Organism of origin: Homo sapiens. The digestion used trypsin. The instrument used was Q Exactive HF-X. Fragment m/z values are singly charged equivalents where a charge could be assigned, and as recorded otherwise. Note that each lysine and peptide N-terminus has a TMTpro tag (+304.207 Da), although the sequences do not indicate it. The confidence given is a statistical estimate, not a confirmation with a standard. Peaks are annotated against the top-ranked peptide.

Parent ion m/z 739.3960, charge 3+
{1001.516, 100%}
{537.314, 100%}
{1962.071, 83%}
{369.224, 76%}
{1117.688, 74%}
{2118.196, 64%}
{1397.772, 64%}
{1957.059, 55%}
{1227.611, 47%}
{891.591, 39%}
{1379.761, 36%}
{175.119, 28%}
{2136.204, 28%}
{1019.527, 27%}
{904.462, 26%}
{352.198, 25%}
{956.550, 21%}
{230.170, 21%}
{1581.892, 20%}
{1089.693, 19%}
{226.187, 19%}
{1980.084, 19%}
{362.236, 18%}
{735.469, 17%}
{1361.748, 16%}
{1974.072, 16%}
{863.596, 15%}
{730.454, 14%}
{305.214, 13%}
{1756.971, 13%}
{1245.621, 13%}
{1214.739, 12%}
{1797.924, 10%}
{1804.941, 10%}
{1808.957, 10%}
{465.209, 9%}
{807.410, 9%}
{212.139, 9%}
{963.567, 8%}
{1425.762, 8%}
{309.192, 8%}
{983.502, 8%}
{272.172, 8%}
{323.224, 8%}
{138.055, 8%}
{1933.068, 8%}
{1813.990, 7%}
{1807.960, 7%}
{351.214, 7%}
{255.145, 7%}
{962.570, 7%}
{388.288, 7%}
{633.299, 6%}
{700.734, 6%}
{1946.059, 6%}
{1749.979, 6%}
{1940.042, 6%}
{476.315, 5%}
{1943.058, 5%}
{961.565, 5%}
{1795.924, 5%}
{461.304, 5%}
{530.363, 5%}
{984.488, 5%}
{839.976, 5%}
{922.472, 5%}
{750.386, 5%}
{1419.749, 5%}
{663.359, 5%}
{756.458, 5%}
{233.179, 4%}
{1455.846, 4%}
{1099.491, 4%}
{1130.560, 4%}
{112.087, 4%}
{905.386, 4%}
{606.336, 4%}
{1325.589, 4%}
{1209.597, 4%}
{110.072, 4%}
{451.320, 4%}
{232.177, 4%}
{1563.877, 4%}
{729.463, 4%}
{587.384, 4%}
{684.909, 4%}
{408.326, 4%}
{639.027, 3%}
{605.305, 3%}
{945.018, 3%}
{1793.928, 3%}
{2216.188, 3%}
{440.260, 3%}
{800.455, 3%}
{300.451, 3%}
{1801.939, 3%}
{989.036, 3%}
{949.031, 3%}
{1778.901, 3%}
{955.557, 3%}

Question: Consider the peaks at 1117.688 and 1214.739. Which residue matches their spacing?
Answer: The distance between the peaks is 97.051, which fits the residue mass of proline (P), 97.053.

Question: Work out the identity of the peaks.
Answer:
y1: 175.119
y2: 272.172
y3: 369.224
y4: 440.260
y5: 537.314
y9: 905.386
y11: 1099.491
y13: 1325.589
b1: 362.236
b3: 891.591
b5: 1117.688
b6: 1214.739
b8++: 684.909
b9: 1455.846
y2-NH3: 255.145
y3-H2O: 351.214
y3-NH3: 352.198
y6-H3PO4: 606.336
y7-H3PO4: 663.359
y8-H3PO4: 750.386
y9-H3PO4: 807.410
y10-H3PO4: 904.462
y11-H3PO4: 1001.516
y12-H3PO4: 1130.560
y13-H3PO4: 1227.611
y15-H3PO4: 1756.971
b11-H3PO4: 1581.892
b12-H3PO4++: 839.976
b13-H3PO4: 1749.979
a3: 863.596
a5: 1089.693
int(PK): 530.363
int(PKPE): 756.458
imm R-NH3: 112.087
tag ion: 305.214

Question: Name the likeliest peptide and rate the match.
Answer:
1. GPKPEPPGSGS[+79.9663]PAPPR	99%

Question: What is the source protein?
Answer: G patch domain-containing protein 8 (GPATCH8, Q9UKJ3), residues 730 to 745.

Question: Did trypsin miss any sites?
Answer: Missed sites: 0.

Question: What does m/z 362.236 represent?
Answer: m/z: 362.236 | Ion: b1 | Description: the first residue (G), charge 1+

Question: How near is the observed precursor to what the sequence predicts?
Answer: Since the calculated m/z is 739.3955, the error works out to +0.6 ppm.